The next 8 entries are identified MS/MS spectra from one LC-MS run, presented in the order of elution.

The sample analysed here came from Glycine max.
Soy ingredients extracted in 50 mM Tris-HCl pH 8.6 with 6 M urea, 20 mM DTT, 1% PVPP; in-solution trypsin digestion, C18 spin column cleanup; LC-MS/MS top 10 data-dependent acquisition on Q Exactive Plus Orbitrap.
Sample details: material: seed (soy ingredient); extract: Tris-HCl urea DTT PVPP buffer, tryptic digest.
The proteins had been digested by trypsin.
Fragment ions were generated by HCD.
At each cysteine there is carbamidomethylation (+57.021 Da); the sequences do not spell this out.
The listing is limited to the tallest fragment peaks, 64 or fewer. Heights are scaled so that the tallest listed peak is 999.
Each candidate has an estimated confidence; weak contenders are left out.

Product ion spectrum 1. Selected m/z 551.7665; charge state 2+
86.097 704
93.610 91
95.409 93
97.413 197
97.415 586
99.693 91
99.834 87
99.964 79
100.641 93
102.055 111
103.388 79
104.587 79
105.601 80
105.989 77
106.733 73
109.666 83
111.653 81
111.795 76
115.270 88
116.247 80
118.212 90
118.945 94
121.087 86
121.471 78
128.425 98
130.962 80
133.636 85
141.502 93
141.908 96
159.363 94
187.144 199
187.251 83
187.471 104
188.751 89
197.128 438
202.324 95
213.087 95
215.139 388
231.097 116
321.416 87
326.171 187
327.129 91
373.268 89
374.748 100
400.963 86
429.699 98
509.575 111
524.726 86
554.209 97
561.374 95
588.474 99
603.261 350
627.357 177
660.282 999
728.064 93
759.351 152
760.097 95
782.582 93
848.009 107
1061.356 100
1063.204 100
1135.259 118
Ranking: {"LTEVGPDDEK": "90%"}
Modified residues: none
Chemical formula: C46H75N11O20
Calculated monoisotopic mass: 1101.5190 Da
Bonds covered: 4 of 9
Observed mass: 1101.518 Da
Fragment matches:
86.097 704 immonium L/I
93.610 91 n/a
95.409 93 n/a
97.413 197 n/a
97.415 586 n/a
99.693 91 n/a
99.834 87 n/a
99.964 79 n/a
100.641 93 n/a
102.055 111 immonium E
103.388 79 n/a
104.587 79 n/a
105.601 80 n/a
105.989 77 n/a
106.733 73 n/a
109.666 83 n/a
111.653 81 n/a
111.795 76 n/a
115.270 88 n/a
116.247 80 n/a
118.212 90 n/a
118.945 94 n/a
121.087 86 n/a
121.471 78 n/a
128.425 98 n/a
130.962 80 n/a
133.636 85 n/a
141.502 93 n/a
141.908 96 n/a
159.363 94 n/a
187.144 199 a2
187.251 83 n/a
187.471 104 n/a
188.751 89 n/a
197.128 438 b2-H2O
202.324 95 n/a
213.087 95 n/a
215.139 388 b2
231.097 116 n/a
321.416 87 n/a
326.171 187 b3-H2O
327.129 91 n/a
373.268 89 n/a
374.748 100 n/a
400.963 86 n/a
429.699 98 n/a
509.575 111 n/a
524.726 86 n/a
554.209 97 n/a
561.374 95 n/a
588.474 99 n/a
603.261 350 y5
627.357 177 n/a
660.282 999 y6
728.064 93 n/a
759.351 152 y7
760.097 95 n/a
782.582 93 n/a
848.009 107 n/a
1061.356 100 n/a
1063.204 100 n/a
1135.259 118 n/a

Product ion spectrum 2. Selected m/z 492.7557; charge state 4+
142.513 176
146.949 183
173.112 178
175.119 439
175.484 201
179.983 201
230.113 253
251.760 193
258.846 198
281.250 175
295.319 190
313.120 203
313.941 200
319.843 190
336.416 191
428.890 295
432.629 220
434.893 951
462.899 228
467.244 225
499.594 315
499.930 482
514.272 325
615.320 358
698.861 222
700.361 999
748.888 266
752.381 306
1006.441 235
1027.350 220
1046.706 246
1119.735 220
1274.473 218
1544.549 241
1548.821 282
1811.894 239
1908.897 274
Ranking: {"[Acetyl]-TTQVPPHSVQVHTTTHR": "90%"}
Modified residues: acetylation on the N-terminus
Chemical formula: C84H134N28O27
Calculated monoisotopic mass: 1966.9973 Da
Bonds covered: 7 of 16
Observed mass: 1966.994 Da
Fragment matches:
142.513 176 n/a
146.949 183 n/a
173.112 178 n/a
175.119 439 y1
175.484 201 n/a
179.983 201 n/a
230.113 253 n/a
251.760 193 n/a
258.846 198 n/a
281.250 175 n/a
295.319 190 n/a
313.120 203 n/a
313.941 200 n/a
319.843 190 n/a
336.416 191 n/a
428.890 295 n/a
432.629 220 n/a
434.893 951 y11 3+
462.899 228 n/a
467.244 225 y12 3+
499.594 315 y13 3+
499.930 482 y13 3+ M+1
514.272 325 y4
615.320 358 y5
698.861 222 n/a
700.361 999 y12 2+
748.888 266 y13 2+
752.381 306 y6
1006.441 235 n/a
1027.350 220 n/a
1046.706 246 n/a
1119.735 220 n/a
1274.473 218 n/a
1544.549 241 n/a
1548.821 282 n/a
1811.894 239 n/a
1908.897 274 n/a

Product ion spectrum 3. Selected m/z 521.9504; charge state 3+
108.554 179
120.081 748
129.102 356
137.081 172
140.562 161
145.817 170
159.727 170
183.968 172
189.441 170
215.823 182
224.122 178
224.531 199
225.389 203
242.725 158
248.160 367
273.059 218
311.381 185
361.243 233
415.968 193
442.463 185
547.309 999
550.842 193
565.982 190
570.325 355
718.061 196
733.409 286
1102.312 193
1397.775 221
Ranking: {"KNVLDFNSVADLTK": "90%"}
Modified residues: none
Chemical formula: C69H114N18O23
Calculated monoisotopic mass: 1562.8304 Da
Bonds covered: 5 of 13
Observed mass: 1562.829 Da
Fragment matches:
108.554 179 n/a
120.081 748 immonium F
129.102 356 y1-H2O
137.081 172 n/a
140.562 161 n/a
145.817 170 n/a
159.727 170 n/a
183.968 172 n/a
189.441 170 n/a
215.823 182 n/a
224.122 178 n/a
224.531 199 n/a
225.389 203 n/a
242.725 158 n/a
248.160 367 y2
273.059 218 n/a
311.381 185 n/a
361.243 233 y3
415.968 193 n/a
442.463 185 n/a
547.309 999 y5
550.842 193 n/a
565.982 190 n/a
570.325 355 b5
718.061 196 n/a
733.409 286 y7
1102.312 193 n/a
1397.775 221 n/a

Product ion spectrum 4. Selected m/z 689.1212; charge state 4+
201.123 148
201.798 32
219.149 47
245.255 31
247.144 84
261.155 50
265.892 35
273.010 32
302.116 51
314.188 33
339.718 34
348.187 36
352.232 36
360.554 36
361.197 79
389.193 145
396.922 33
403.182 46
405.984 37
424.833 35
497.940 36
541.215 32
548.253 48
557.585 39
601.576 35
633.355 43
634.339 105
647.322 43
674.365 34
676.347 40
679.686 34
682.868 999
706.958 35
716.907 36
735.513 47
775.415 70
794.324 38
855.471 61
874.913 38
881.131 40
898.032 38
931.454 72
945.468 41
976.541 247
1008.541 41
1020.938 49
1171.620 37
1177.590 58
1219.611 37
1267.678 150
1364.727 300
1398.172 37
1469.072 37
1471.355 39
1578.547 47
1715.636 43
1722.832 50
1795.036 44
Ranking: {"ISSDLKPGM[Oxidation]VFVVPPGHPFVTIASNK": "85%"}
Modified residues: oxidation on M9
Chemical formula: C127H201N31O35S
Calculated monoisotopic mass: 2752.4622 Da
Bonds covered: 10 of 25
Observed mass: 2752.456 Da
Fragment matches:
201.123 148 b2
201.798 32 n/a
219.149 47 internal VF-CO
245.255 31 n/a
247.144 84 internal VF
261.155 50 y2
265.892 35 n/a
273.010 32 n/a
302.116 51 internal PGM[Oxidation]
314.188 33 n/a
339.718 34 n/a
348.187 36 y3
352.232 36 n/a
360.554 36 n/a
361.197 79 n/a
389.193 145 internal PPGH
396.922 33 n/a
403.182 46 b4
405.984 37 n/a
424.833 35 n/a
497.940 36 n/a
541.215 32 n/a
548.253 48 internal PGM[Oxidation]VF
557.585 39 n/a
601.576 35 n/a
633.355 43 y6
634.339 105 y12 2+
647.322 43 internal PGM[Oxidation]VFV
674.365 34 n/a
676.347 40 n/a
679.686 34 n/a
682.868 999 y13 2+
706.958 35 n/a
716.907 36 n/a
735.513 47 n/a
775.415 70 n/a
794.324 38 n/a
855.471 61 y16 2+
874.913 38 n/a
881.131 40 n/a
898.032 38 n/a
931.454 72 n/a
945.468 41 b9
976.541 247 y9
1008.541 41 n/a
1020.938 49 n/a
1171.620 37 n/a
1177.590 58 n/a
1219.611 37 n/a
1267.678 150 y12
1364.727 300 y13
1398.172 37 n/a
1469.072 37 n/a
1471.355 39 n/a
1578.547 47 n/a
1715.636 43 n/a
1722.832 50 n/a
1795.036 44 n/a

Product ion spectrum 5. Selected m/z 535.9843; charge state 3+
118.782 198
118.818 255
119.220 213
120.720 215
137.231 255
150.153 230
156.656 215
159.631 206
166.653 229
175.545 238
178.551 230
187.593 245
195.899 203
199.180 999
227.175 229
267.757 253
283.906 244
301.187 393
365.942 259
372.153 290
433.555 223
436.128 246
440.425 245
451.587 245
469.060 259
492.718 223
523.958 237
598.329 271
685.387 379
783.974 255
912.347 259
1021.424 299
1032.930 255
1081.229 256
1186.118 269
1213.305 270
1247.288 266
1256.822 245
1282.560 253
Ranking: {"LLLAM[Oxidation]LHIPVSTPGK": "90%"}
Modified residues: oxidation on M5
Chemical formula: C74H128N18O19S
Calculated monoisotopic mass: 1604.9324 Da
Bonds covered: 4 of 14
Observed mass: 1604.931 Da
Fragment matches:
118.782 198 n/a
118.818 255 n/a
119.220 213 n/a
120.720 215 n/a
137.231 255 n/a
150.153 230 n/a
156.656 215 n/a
159.631 206 n/a
166.653 229 n/a
175.545 238 n/a
178.551 230 n/a
187.593 245 n/a
195.899 203 n/a
199.180 999 a2
227.175 229 b2
267.757 253 n/a
283.906 244 n/a
301.187 393 y3
365.942 259 n/a
372.153 290 n/a
433.555 223 n/a
436.128 246 n/a
440.425 245 n/a
451.587 245 n/a
469.060 259 n/a
492.718 223 n/a
523.958 237 n/a
598.329 271 y11 2+
685.387 379 y7
783.974 255 n/a
912.347 259 n/a
1021.424 299 n/a
1032.930 255 n/a
1081.229 256 n/a
1186.118 269 n/a
1213.305 270 n/a
1247.288 266 n/a
1256.822 245 n/a
1282.560 253 n/a

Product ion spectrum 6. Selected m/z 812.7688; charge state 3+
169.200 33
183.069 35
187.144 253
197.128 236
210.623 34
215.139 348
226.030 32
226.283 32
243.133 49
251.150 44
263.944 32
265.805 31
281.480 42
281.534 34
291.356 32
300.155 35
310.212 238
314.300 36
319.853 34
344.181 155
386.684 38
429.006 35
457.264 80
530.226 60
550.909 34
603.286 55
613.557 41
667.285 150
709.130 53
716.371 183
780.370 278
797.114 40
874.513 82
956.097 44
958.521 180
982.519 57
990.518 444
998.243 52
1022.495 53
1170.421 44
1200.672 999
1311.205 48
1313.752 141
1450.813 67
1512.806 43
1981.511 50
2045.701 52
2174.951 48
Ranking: {"ITLEPGDM[Oxidation]IHIPAGTPLYIVNR": "85%"}
Modified residues: oxidation on M8
Chemical formula: C110H178N28O32S
Calculated monoisotopic mass: 2435.2883 Da
Bonds covered: 6 of 21
Observed mass: 2435.285 Da
Fragment matches:
169.200 33 n/a
183.069 35 n/a
187.144 253 a2
197.128 236 b2-H2O
210.623 34 n/a
215.139 348 b2
226.030 32 n/a
226.283 32 n/a
243.133 49 internal LE
251.150 44 internal IH
263.944 32 n/a
265.805 31 n/a
281.480 42 n/a
281.534 34 n/a
291.356 32 n/a
300.155 35 n/a
310.212 238 b3-H2O
314.300 36 n/a
319.853 34 n/a
344.181 155 internal TLE
386.684 38 n/a
429.006 35 n/a
457.264 80 b4
530.226 60 internal PGDM[Oxidation]I
550.909 34 n/a
603.286 55 n/a
613.557 41 n/a
667.285 150 internal PGDM[Oxidation]IH
709.130 53 n/a
716.371 183 n/a
780.370 278 n/a
797.114 40 n/a
874.513 82 y7
956.097 44 n/a
958.521 180 y18-CH4SO 2+
982.519 57 n/a
990.518 444 y18 2+
998.243 52 n/a
1022.495 53 n/a
1170.421 44 n/a
1200.672 999 y11
1311.205 48 n/a
1313.752 141 y12
1450.813 67 y13
1512.806 43 n/a
1981.511 50 n/a
2045.701 52 n/a
2174.951 48 n/a

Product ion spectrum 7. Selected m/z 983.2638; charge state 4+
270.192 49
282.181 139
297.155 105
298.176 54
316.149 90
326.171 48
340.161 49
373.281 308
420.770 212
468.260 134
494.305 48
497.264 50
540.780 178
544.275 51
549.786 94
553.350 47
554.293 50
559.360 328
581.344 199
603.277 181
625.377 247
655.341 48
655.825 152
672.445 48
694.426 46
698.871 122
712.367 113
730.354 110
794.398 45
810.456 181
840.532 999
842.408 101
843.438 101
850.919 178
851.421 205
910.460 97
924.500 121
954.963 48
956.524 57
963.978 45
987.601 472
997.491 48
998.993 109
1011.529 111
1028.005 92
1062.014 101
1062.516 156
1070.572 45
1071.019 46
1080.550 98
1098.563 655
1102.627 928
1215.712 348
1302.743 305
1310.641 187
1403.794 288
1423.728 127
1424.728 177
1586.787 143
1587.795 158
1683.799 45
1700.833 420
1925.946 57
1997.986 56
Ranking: {"LRQNIGQNSSPDIYNPQAGSITTATSLDFPALWLLK": "99%"}
Modified residues: none
Chemical formula: C176H277N47O55
Calculated monoisotopic mass: 3929.0323 Da
Bonds covered: 22 of 35
Observed mass: 3929.026 Da
Fragment matches:
270.192 49 b2
282.181 139 internal PAL
297.155 105 internal PQA
298.176 54 n/a
316.149 90 internal SLD
326.171 48 internal PDI
340.161 49 internal NPQ
373.281 308 y3
420.770 212 y7 2+
468.260 134 internal PALW
494.305 48 y8 2+
497.264 50 b9-H2O 2+
540.780 178 b10-H2O 2+
544.275 51 n/a
549.786 94 b10 2+
553.350 47 n/a
554.293 50 internal PQAGSI
559.360 328 y4
581.344 199 internal PALWL
603.277 181 internal PDIYN
625.377 247 b5
655.341 48 n/a
655.825 152 b12 2+
672.445 48 y5
694.426 46 internal PALWLL
698.871 122 n/a
712.367 113 b13 2+
730.354 110 n/a
794.398 45 n/a
810.456 181 b7
840.532 999 y7
842.408 101 b15-NH3 2+
843.438 101 n/a
850.919 178 b15 2+
851.421 205 b15 2+ M+1
910.460 97 n/a
924.500 121 b8
954.963 48 b17-NH3 2+
956.524 57 n/a
963.978 45 n/a
987.601 472 y8
997.491 48 n/a
998.993 109 b18 2+
1011.529 111 b9
1028.005 92 n/a
1062.014 101 b20-H2O 2+
1062.516 156 b20-NH3 2+
1070.572 45 a10
1071.019 46 b20 2+
1080.550 98 b10-H2O
1098.563 655 b10
1102.627 928 y9
1215.712 348 y10
1302.743 305 y11
1310.641 187 b12
1403.794 288 y12
1423.728 127 b13
1424.728 177 b13 M+1
1586.787 143 b14
1587.795 158 b14 M+1
1683.799 45 b15-NH3
1700.833 420 b15
1925.946 57 b17
1997.986 56 n/a

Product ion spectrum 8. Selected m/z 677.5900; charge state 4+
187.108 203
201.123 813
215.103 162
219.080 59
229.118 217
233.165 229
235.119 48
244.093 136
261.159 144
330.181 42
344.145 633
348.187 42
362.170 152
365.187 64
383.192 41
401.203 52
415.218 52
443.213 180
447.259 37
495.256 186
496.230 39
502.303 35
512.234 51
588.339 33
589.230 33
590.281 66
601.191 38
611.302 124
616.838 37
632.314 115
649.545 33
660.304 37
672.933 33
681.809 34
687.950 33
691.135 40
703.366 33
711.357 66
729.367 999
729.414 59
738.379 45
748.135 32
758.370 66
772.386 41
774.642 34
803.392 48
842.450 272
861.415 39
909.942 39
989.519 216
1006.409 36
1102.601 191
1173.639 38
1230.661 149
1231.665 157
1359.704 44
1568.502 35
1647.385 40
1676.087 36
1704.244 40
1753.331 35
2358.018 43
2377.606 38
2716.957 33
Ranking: {"DLDVFLSVVDMNEGALFLPHFNSK": "99%"}
Modified residues: none
Chemical formula: C124H187N29O37S
Calculated monoisotopic mass: 2706.3363 Da
Bonds covered: 16 of 23
Observed mass: 2706.331 Da
Fragment matches:
187.108 203 internal SV
201.123 813 a2
215.103 162 internal DV
219.080 59 n/a
229.118 217 b2
233.165 229 internal FL-CO
235.119 48 internal PH
244.093 136 internal NE
261.159 144 internal FL
330.181 42 n/a
344.145 633 b3
348.187 42 y3
362.170 152 internal DVF
365.187 64 y6 2+
383.192 41 n/a
401.203 52 internal SVVD
415.218 52 a4
443.213 180 b4
447.259 37 internal VFLS
495.256 186 y4
496.230 39 internal PHFN
502.303 35 n/a
512.234 51 n/a
588.339 33 n/a
589.230 33 n/a
590.281 66 b5
601.191 38 n/a
611.302 124 n/a
616.838 37 n/a
632.314 115 y5
649.545 33 n/a
660.304 37 n/a
672.933 33 n/a
681.809 34 n/a
687.950 33 n/a
691.135 40 n/a
703.366 33 b6
711.357 66 y6-H2O
729.367 999 y6
729.414 59 n/a
738.379 45 n/a
748.135 32 n/a
758.370 66 n/a
772.386 41 b7-H2O
774.642 34 n/a
803.392 48 n/a
842.450 272 y7
861.415 39 n/a
909.942 39 y16 2+
989.519 216 y8
1006.409 36 n/a
1102.601 191 y9
1173.639 38 y10
1230.661 149 y11
1231.665 157 y11 M+1
1359.704 44 y12
1568.502 35 n/a
1647.385 40 n/a
1676.087 36 n/a
1704.244 40 n/a
1753.331 35 n/a
2358.018 43 n/a
2377.606 38 n/a
2716.957 33 n/a